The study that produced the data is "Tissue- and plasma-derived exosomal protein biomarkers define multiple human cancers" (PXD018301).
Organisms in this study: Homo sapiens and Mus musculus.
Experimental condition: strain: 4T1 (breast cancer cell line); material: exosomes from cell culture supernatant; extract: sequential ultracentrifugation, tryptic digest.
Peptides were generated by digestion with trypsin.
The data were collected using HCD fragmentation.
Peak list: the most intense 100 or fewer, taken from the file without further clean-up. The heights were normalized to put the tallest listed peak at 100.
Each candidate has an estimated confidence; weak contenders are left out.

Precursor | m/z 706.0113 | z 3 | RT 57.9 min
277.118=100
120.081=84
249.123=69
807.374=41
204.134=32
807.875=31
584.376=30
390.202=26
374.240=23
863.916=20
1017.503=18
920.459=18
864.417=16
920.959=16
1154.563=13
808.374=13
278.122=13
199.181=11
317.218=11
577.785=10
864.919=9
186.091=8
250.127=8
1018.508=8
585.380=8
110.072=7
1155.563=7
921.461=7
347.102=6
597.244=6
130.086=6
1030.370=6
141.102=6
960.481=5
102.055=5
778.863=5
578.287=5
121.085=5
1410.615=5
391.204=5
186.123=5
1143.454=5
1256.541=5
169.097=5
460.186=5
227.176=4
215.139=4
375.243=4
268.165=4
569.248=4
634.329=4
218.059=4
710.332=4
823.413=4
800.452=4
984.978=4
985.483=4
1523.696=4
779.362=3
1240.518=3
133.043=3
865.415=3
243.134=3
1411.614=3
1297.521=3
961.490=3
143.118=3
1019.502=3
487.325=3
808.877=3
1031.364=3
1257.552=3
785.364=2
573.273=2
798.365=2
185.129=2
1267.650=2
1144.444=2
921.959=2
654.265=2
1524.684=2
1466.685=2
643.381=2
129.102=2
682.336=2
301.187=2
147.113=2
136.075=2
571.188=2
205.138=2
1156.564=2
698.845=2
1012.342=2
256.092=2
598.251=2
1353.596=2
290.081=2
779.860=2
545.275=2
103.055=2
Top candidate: no peptide assigned